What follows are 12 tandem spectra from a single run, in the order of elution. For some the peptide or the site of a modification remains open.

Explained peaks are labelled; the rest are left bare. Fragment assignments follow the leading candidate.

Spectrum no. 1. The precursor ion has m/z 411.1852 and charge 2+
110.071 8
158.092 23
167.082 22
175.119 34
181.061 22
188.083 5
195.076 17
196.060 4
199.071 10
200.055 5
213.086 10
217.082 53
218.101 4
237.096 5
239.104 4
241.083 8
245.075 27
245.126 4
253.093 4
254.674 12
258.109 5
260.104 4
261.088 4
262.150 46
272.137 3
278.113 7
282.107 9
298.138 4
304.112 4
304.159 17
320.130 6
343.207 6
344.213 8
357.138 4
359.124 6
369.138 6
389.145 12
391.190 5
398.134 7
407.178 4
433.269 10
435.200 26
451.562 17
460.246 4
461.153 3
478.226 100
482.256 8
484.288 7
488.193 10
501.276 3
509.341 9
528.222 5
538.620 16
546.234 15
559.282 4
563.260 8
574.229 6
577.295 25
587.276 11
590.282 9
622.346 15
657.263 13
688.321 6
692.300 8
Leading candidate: unknown

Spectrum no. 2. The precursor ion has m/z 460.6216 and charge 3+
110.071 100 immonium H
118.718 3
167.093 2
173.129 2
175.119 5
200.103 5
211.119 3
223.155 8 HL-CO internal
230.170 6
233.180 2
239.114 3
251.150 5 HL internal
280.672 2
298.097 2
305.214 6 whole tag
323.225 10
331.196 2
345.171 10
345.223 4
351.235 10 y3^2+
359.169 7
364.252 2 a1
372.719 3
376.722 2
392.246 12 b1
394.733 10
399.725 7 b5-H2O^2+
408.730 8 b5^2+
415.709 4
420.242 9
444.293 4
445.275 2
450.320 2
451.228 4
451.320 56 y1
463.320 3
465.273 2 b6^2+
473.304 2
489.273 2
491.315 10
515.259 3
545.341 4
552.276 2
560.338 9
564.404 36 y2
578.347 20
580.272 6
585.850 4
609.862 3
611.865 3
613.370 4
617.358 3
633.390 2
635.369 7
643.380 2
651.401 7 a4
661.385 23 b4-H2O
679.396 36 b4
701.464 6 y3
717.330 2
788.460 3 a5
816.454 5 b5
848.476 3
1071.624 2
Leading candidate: (+304.21)-SSISHLK(+304.21), 20% or (+304.21)-SSLSHLK(+304.21), 20%

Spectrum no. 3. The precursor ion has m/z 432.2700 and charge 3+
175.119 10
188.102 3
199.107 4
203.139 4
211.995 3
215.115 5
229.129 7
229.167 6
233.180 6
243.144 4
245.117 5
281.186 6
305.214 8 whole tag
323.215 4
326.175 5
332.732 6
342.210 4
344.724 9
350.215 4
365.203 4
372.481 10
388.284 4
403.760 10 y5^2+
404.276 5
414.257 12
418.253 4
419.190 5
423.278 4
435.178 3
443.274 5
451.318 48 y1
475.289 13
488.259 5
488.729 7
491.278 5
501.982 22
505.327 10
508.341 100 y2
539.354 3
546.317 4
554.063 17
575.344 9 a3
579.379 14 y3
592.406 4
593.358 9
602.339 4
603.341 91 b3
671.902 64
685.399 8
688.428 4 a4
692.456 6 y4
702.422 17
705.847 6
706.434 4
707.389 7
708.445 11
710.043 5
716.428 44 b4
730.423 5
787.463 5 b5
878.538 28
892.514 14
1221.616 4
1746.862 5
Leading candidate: (+304.21)-SPNLAGK(+304.21), 75%

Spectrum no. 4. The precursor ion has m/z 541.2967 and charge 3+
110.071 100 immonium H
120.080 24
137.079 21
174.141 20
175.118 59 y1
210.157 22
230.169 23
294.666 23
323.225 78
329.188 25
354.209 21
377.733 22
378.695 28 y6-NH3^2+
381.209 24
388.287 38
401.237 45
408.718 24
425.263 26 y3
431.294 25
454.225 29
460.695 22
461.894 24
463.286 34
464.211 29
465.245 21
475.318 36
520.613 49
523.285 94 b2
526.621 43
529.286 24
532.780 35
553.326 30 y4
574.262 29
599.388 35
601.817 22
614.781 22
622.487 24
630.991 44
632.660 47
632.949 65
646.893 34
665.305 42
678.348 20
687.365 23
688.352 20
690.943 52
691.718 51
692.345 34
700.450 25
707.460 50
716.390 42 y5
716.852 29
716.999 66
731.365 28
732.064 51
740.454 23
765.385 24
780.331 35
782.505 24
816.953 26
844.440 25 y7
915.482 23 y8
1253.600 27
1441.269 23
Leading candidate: (+304.21)-SMIAAAGYQHIR, 70%

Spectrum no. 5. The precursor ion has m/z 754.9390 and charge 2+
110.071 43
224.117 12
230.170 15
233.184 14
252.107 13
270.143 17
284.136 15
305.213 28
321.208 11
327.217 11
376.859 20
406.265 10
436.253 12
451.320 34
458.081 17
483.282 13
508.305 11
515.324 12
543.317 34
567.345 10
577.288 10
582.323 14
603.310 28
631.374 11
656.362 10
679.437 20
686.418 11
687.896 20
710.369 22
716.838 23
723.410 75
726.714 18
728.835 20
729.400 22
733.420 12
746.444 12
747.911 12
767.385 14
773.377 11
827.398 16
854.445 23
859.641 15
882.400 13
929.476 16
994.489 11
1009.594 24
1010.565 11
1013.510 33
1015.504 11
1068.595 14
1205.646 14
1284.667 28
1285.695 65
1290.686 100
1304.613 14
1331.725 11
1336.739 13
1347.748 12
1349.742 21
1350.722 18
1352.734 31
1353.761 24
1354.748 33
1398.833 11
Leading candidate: no reliable match

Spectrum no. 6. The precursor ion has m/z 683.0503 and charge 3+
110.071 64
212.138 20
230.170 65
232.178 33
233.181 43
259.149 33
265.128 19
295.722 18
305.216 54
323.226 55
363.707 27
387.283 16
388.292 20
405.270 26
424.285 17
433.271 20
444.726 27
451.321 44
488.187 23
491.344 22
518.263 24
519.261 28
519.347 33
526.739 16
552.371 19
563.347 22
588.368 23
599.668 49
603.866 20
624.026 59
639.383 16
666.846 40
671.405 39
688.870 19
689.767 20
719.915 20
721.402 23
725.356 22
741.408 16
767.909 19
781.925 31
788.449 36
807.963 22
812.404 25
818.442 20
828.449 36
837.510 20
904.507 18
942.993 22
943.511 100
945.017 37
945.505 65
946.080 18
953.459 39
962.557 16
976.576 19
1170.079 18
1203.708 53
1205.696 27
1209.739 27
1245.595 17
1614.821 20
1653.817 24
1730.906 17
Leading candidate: unidentified

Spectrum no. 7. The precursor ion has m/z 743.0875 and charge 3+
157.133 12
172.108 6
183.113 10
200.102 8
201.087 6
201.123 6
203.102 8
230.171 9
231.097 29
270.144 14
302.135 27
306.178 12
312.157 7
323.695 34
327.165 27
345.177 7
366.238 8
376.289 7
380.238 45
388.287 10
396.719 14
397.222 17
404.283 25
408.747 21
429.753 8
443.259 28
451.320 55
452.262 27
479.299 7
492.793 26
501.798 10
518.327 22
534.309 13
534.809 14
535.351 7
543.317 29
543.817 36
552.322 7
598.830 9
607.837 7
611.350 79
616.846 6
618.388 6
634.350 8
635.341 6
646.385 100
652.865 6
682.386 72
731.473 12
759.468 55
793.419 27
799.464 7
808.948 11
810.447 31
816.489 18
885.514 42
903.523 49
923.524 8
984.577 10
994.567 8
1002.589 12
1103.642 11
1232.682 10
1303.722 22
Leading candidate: no confident match

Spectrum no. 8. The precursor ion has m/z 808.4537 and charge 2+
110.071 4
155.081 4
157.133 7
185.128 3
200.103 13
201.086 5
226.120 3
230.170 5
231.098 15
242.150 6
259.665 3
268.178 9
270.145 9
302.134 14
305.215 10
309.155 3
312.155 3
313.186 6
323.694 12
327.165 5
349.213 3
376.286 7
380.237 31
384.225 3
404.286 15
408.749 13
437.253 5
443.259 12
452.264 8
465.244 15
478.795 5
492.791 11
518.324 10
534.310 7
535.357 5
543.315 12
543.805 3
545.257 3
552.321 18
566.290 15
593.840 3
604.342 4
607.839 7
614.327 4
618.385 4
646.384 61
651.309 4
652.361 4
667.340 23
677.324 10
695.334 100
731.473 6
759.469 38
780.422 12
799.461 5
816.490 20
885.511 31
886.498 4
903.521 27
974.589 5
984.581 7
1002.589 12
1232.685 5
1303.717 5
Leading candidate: unidentified

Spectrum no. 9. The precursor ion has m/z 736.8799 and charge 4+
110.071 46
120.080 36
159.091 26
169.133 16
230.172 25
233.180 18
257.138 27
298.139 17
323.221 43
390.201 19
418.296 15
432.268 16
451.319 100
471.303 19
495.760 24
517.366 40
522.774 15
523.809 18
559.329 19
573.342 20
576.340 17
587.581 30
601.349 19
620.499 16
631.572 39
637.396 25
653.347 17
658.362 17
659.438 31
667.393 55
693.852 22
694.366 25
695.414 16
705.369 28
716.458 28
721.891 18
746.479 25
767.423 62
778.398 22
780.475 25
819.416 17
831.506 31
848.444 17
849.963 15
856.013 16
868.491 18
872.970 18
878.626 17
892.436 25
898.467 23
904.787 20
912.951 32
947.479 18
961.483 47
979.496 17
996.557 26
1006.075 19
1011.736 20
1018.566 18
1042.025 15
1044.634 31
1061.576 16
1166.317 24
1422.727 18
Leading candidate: unknown

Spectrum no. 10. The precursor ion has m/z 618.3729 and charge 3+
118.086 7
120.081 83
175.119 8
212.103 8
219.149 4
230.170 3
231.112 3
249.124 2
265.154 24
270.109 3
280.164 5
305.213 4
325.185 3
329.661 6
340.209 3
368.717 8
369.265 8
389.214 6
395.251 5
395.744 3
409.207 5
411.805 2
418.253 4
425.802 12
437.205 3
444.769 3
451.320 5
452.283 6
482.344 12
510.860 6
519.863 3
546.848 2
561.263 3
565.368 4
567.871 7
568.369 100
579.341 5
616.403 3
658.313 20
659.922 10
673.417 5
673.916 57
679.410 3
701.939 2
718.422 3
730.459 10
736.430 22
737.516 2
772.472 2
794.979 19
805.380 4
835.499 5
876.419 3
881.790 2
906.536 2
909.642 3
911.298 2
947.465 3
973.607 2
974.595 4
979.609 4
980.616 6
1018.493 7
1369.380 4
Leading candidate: not identified

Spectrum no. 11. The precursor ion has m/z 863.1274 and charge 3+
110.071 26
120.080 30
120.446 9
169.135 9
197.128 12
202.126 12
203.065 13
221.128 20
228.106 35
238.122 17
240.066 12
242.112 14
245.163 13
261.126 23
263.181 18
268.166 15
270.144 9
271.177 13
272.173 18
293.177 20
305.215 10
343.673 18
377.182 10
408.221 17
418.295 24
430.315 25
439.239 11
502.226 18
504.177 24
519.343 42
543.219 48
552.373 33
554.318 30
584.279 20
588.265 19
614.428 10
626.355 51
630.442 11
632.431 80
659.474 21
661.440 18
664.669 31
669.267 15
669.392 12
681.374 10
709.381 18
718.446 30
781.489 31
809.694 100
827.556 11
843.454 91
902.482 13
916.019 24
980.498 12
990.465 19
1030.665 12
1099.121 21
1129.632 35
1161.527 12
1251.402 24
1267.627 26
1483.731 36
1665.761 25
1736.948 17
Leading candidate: not identified

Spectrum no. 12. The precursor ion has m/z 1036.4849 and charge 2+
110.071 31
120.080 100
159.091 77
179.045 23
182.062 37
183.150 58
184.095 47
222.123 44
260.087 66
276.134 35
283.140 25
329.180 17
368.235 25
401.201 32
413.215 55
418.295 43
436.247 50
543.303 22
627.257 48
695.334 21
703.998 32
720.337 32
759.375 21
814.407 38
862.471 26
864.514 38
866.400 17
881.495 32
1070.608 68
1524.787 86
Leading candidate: no peptide assigned

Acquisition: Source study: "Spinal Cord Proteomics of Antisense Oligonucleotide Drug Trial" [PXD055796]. The sample is from Homo sapiens. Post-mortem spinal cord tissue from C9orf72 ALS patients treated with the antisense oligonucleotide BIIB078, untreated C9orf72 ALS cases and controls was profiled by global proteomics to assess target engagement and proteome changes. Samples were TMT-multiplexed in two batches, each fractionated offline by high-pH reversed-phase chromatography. Sample conditions: run type: fraction series; material: spinal cord tissue; extract: high-pH reversed-phase peptide fraction; fraction: 05. Digest: trypsin. Fragment spectra were generated by HCD and measured on Orbitrap Astral.